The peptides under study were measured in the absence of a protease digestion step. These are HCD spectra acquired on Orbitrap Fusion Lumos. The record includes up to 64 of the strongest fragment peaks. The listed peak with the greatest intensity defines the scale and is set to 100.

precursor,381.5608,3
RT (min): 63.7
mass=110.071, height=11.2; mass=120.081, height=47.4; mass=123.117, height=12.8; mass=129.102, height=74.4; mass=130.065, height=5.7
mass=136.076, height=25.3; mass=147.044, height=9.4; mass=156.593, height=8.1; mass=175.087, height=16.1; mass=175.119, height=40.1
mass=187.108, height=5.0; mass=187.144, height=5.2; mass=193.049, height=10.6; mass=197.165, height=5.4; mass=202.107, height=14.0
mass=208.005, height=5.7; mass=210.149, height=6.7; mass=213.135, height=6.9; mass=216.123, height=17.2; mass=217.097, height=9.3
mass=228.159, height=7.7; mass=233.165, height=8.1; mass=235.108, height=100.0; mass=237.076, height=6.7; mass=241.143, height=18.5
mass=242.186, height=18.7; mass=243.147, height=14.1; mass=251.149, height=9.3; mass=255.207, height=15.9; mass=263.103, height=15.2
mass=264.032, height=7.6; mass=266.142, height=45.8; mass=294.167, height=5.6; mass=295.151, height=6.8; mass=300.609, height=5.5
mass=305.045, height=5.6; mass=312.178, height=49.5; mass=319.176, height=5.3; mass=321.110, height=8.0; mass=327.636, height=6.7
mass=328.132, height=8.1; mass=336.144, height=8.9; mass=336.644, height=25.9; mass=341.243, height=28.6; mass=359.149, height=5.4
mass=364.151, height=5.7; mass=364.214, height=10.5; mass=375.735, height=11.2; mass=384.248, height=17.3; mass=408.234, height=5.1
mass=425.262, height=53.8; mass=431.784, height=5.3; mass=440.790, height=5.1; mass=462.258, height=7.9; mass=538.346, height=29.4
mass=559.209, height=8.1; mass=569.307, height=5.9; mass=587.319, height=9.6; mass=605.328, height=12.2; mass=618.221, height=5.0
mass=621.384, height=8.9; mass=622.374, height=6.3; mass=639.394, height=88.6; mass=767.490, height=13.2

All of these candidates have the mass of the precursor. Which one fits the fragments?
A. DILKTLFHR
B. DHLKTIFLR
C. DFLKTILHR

C, sequence DFLKTILHR. The counts of b and y ions that match are 3 for A, 1 for B and 12 for C.

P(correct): 99%
Fragment assignments: 110.071: Imm-H | 120.081: Imm-F | 156.593: y2 2+ | 175.119: y1 | 213.135: y3 2+ | 235.108: a2 | 242.186: internal LK | 251.149: internal LH | 263.103: b2 | 294.167: y2-H2O | 295.151: y2-NH3 | 312.178: y2 | 375.735: y6-NH3 2+ | 384.248: y6 2+ | 408.234: y3-NH3 | 425.262: y3 | 431.784: y7-H2O 2+ | 440.790: y7 2+ | 538.346: y4 | 587.319: b5-H2O | 605.328: b5 | 621.384: y5-H2O | 622.374: y5-NH3 | 639.394: y5 | 767.490: y6